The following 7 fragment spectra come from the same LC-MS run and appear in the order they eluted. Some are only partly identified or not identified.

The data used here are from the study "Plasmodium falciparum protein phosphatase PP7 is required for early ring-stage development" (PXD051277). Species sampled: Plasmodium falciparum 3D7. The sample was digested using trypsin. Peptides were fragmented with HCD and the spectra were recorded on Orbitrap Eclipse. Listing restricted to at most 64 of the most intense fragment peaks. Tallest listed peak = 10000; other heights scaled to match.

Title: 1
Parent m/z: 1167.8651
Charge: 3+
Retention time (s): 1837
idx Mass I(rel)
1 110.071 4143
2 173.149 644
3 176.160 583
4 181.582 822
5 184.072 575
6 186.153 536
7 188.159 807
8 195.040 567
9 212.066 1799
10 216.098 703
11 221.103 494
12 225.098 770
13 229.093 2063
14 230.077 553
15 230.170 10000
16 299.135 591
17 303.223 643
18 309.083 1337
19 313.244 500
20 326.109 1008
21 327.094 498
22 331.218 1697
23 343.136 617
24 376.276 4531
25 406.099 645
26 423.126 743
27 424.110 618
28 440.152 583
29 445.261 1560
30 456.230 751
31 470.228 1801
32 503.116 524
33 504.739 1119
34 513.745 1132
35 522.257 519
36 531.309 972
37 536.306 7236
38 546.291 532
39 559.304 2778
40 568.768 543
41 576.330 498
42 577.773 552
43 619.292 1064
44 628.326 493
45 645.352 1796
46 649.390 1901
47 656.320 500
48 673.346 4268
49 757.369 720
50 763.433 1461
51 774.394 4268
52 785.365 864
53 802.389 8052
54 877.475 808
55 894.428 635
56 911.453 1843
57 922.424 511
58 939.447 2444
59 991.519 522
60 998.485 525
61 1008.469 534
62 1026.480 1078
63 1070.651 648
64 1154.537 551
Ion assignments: y1+ +K(tmt) = 376.276, y2+ +C(cam) = 536.306, y3+ +I = 649.390, y4+ +N = 763.433, y5+ +N = 877.475, y6+ +N = 991.519, b1+ +(tmt)-T = 331.218, b2+ +N = 445.261, b3+ +N = 559.304, b4+ +N = 673.346, b5+ +E = 802.389, b6+ +H = 939.447, b6++ = 470.228, b7+ +S = 1026.480, b7++ = 513.745, b8+ +Q = 1154.537, b8++ = 577.773, b4-NH3+ = 656.320, b5-NH3+ = 785.365, b6-NH3+ = 922.424, b7-H2O+ = 1008.469, b7-H2O++ = 504.739, b8-H2O++ = 568.768, b9-H2O++ = 619.292, a1+ = 303.223, a3+ = 531.309, a4+ = 645.352, a5+ = 774.394, a6+ = 911.453, a7+ = 998.485, SQ internal = 216.098, HS internal = 225.098, NN internal = 229.093, DN internal = 230.077, NNN internal = 343.136, immonium H = 110.071, intact tag = 230.170
First choice: (tmt)-TNNNEHSQTLDNNNNNDNNNNNNIC(cam)K(tmt) - confident, 99%
PTMs: a TMT 6/10/11-plex tag on the N-terminus, carbamidomethylation on C25 and a TMT 6/10/11-plex tag on K26
Precursor mass error: +0.3 ppm
Intensity explained: 80%
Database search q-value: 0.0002
Source protein: Guanylate cyclase alpha (GCalpha, Q8IHY1)

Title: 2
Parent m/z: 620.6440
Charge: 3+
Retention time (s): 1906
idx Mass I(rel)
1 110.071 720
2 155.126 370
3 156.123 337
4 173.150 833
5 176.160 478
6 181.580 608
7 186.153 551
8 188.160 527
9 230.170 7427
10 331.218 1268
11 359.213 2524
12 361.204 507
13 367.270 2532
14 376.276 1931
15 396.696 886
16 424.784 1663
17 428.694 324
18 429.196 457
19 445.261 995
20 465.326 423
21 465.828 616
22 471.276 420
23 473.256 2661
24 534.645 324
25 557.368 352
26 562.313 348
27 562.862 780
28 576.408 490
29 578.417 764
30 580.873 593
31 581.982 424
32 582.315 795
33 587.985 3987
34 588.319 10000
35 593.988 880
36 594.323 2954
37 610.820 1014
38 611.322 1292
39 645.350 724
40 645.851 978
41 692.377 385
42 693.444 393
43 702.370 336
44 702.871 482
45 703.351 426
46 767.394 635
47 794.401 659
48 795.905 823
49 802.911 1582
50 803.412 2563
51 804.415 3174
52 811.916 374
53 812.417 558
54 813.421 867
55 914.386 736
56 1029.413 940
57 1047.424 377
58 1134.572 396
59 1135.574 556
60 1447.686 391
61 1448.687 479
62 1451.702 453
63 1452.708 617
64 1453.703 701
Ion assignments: y1+ +K(tmt) = 376.276, y2++ +K(tmt) = 367.270, y3++ +D = 424.784, y5++ +C(cam)D = 562.313, b1+ +(tmt)-E = 359.213, b2+ +N = 473.256, y7-H3PO4++ = 645.350, y8-H3PO4++ = 702.370, b6-H3PO4+ = 914.386, b7-H3PO4+ = 1029.413, a1+ = 331.218, a2+ = 445.261, parent-H3PO4+++ = 587.985, DDK(tmt) internal = 588.319, intact tag = 230.170, y7-H3PO4++ M+1 = 645.851, y8-H3PO4++ M+1 = 702.871
First choice: (tmt)-ENPS(ph)C(cam)DDK(tmt)K(tmt) - confident, 99%
PTMs: a TMT 6/10/11-plex tag on the N-terminus, phosphorylation on S4, carbamidomethylation on C5, a TMT 6/10/11-plex tag on K8 and a TMT 6/10/11-plex tag on K9
Precursor mass error: -0.2 ppm
Intensity explained: 53%
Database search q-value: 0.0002
Source protein: Pseudouridylate synthase, putative (PF3D7_0914000, Q8I312)

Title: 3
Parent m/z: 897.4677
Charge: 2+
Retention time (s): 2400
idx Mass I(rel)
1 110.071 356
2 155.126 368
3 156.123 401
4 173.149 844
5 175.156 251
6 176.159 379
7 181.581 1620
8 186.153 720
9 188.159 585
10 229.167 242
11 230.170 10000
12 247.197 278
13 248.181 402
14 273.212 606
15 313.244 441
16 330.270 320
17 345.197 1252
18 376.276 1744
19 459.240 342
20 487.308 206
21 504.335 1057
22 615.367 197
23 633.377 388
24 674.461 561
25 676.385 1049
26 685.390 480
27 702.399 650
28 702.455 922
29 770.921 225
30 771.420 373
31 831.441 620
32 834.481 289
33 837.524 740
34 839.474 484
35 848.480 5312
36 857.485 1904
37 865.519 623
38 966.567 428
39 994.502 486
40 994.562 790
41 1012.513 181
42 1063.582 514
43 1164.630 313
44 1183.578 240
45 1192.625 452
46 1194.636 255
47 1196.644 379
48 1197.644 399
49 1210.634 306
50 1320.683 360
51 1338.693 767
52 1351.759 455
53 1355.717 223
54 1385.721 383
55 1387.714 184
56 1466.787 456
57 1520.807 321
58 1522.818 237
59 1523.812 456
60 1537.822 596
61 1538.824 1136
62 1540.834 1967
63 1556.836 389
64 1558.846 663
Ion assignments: y1+ +K(tmt) = 376.276, y2+ +Q = 504.335, y3+ +E = 633.377, b1+ +(tmt)-D = 345.197, b2+ +K(tmt) = 702.455, b3+ +Y = 865.519, b4+ +E = 994.562, y2-NH3+ = 487.308, y3-H2O+ = 615.367, y4-H3PO4+ = 702.399, y5-H3PO4+ = 831.441, y6-H3PO4+ = 994.502, y7-H3PO4+ = 1351.759, y7-H3PO4++ = 676.385, b5-H3PO4+ = 1063.582, b6-H3PO4+ = 1192.625, b7-H3PO4+ = 1320.683, a2+ = 674.461, a3+ = 837.524, a4+ = 966.567, parent-H3PO4++ = 848.480, intact tag = 230.170
First choice: (tmt)-DK(tmt)YES(ph)EQK(tmt) - confident, 99%
PTMs: a TMT 6/10/11-plex tag on the N-terminus, a TMT 6/10/11-plex tag on K2, phosphorylation on S5 and a TMT 6/10/11-plex tag on K8
Precursor mass error: -0.5 ppm
Intensity explained: 57%
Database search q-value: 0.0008
Source protein: Uncharacterized protein (PF3D7_1207000, Q8I5X5)

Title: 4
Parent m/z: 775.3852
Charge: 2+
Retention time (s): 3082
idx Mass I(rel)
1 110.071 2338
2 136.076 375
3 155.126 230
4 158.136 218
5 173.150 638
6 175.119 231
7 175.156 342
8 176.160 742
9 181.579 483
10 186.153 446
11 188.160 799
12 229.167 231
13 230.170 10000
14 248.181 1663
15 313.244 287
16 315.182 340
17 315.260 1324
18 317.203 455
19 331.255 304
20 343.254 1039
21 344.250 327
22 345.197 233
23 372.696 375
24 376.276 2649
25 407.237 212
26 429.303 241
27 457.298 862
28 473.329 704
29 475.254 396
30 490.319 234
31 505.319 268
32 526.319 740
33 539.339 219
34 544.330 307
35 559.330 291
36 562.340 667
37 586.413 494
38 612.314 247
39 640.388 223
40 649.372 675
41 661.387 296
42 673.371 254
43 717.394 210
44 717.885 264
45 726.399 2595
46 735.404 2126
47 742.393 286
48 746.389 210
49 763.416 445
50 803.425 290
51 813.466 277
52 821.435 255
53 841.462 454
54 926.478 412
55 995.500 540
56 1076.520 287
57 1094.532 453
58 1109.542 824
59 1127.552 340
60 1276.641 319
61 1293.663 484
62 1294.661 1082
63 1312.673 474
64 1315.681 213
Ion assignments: y1+ +K(tmt) = 376.276, y2+ +E = 505.319, y3+ +G = 562.340, y4+ +S = 649.372, y5+ +N = 763.416, y6+ +Y = 926.478, b1+ +(tmt)-I = 343.254, b2+ +N = 457.298, y3-H2O+ = 544.330, y5-NH3+ = 746.389, y7-H3PO4+ = 995.500, y8-H3PO4+ = 1109.542, b3-H3PO4+ = 526.319, b5-H3PO4+ = 803.425, b8-H3PO4+ = 1076.520, a1+ = 315.260, a2+ = 429.303, parent-H3PO4++ = 726.399, immonium Y = 136.076, intact tag = 230.170
First choice: (tmt)-INS(ph)YNSGEK(tmt) - confident, 99%
PTMs: a TMT 6/10/11-plex tag on the N-terminus, phosphorylation on S3 and a TMT 6/10/11-plex tag on K9
Precursor mass error: -2.1 ppm
Intensity explained: 54%
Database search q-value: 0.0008
Source protein: Uncharacterized protein (PF3D7_1003000, Q8IK06)

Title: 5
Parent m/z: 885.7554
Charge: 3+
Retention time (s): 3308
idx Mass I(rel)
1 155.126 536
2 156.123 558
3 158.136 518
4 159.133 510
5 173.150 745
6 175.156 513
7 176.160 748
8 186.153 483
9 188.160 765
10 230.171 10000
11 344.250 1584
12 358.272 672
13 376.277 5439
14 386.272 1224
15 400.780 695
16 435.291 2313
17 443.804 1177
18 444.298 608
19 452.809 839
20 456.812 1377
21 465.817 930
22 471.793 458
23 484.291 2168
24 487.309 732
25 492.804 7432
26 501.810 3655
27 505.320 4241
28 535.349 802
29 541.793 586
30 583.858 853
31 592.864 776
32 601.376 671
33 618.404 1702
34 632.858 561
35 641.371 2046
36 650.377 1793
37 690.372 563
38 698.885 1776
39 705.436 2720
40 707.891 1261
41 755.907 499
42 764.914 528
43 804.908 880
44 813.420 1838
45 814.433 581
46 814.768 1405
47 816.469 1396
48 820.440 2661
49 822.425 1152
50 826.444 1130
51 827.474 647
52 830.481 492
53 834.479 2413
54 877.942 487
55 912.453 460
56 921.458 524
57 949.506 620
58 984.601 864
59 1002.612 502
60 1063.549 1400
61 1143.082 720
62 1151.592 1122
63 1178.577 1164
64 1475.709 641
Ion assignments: y1+ +K(tmt) = 376.277, y2+ +E = 505.320, y3+ +I = 618.404, y4+ +S = 705.436, y5+ +E = 834.479, y6+ +D = 949.506, y7+ +N = 1063.549, y8+ +D = 1178.577, b1+ +(tmt)-R = 386.272, b3++ +K(tmt)G = 400.780, b5++ +S(ph)D = 541.793, y2-H2O+ = 487.309, y3-NH3+ = 601.376, y5-H2O+ = 816.469, y11-H3PO4+ = 1475.709, b4-H3PO4++ = 435.291, b5-H3PO4+ = 984.601, b5-H3PO4++ = 492.804, intact tag = 230.171
First choice: (tmt)-RK(tmt)GS(ph)DIS(ph)DDNDESIEK(tmt) - likely, 75%; (tmt)-RK(tmt)GS(ph)DISDDNDES(ph)IEK(tmt) - unlikely, 15%; (tmt)-RK(tmt)GSDIS(ph)DDNDES(ph)IEK(tmt) - unlikely, 10%
The peaks do not settle the modification site.
Source protein: Mediator of RNA polymerase II transcription subunit 10, putative (PF3D7_0707600, Q8IC13)

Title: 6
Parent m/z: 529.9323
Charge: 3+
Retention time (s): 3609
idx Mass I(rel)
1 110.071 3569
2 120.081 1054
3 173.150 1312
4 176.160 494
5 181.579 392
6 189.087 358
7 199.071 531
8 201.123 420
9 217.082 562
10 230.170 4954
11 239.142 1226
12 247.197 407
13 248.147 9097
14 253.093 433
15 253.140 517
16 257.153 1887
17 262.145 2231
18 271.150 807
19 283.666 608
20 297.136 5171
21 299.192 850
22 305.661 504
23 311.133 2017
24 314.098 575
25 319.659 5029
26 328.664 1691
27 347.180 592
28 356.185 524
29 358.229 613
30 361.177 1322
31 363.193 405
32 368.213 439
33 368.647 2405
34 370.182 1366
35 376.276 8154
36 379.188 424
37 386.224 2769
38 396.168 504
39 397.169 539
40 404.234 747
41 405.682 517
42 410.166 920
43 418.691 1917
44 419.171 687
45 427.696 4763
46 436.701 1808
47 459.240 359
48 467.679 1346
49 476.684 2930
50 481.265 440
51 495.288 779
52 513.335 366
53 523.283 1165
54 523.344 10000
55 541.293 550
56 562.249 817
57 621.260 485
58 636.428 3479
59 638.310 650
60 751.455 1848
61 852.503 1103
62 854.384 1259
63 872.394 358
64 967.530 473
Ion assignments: y1+ +K(tmt) = 376.276, y2+ +F = 523.344, y3+ +L = 636.428, y4+ +D = 751.455, y5+ +T = 852.503, y6+ +D = 967.530, b1+ +(tmt)-S(ph) = 397.169, b3+ +SH = 621.260, b3++ = 311.133, b4++ +D = 368.647, b5++ +T = 419.171, b6++ +D = 476.684, b2-H3PO4+ = 386.224, b3-H3PO4+ = 523.283, b3-H3PO4++ = 262.145, b4-H3PO4+ = 638.310, b4-H3PO4++ = 319.659, b5-H3PO4++ = 370.182, b5-H2O++ = 410.166, b6-H3PO4+ = 854.384, b6-H3PO4++ = 427.696, b6-H2O++ = 467.679, DT-CO internal = 189.087, DT-H2O internal = 199.071, DT internal = 217.082, HD internal = 253.093, immonium H = 110.071, immonium F = 120.081, intact tag = 230.170
First choice: (tmt)-S(ph)SHDTDLFK(tmt) - confident, 98%
PTMs: a TMT 6/10/11-plex tag on the N-terminus, phosphorylation on S1 and a TMT 6/10/11-plex tag on K9
Precursor mass error: +0.2 ppm
Intensity explained: 63%
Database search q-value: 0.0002
Source protein: ATPase AAA-type core domain-containing protein (PF3D7_0313400, O77339)

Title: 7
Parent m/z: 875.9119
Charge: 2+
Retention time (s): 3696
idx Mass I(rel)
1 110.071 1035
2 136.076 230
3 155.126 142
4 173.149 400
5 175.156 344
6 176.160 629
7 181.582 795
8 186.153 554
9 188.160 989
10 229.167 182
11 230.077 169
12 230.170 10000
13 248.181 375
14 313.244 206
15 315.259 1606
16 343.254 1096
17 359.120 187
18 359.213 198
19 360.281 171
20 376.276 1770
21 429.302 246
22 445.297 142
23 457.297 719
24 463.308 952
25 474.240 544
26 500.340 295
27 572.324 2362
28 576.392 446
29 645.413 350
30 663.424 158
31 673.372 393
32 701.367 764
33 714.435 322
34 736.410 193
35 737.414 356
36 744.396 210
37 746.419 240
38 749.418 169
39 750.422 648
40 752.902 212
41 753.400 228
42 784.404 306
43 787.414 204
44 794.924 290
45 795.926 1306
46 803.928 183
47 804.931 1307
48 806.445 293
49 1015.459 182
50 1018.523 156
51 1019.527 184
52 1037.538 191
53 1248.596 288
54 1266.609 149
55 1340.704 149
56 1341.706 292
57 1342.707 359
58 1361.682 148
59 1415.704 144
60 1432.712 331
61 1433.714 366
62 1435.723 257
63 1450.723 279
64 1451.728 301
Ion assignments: y1+ +K(tmt) = 376.276, y2+ +S = 463.308, y3+ +L = 576.392, b1+ +(tmt)-I = 343.254, b2+ +N = 457.297, b3+ +D = 572.324, b4+ +E = 701.367, y2-H2O+ = 445.297, y4-H3PO4+ = 645.413, b5-CH4SO+ = 784.404, a1+ = 315.259, a2+ = 429.302, a4+ = 673.372, NDE internal = 359.120, intact tag = 230.170
First choice: (tmt)-INDEM(ox)C(cam)S(ph)LSK(tmt) - confident, 99%
PTMs: a TMT 6/10/11-plex tag on the N-terminus, oxidation on M5, carbamidomethylation on C6, phosphorylation on S7 and a TMT 6/10/11-plex tag on K10
Precursor mass error: +0.5 ppm
Intensity explained: 55%
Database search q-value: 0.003
Source protein: Uncharacterized protein (PF3D7_1364400, A0A5K1K8L4)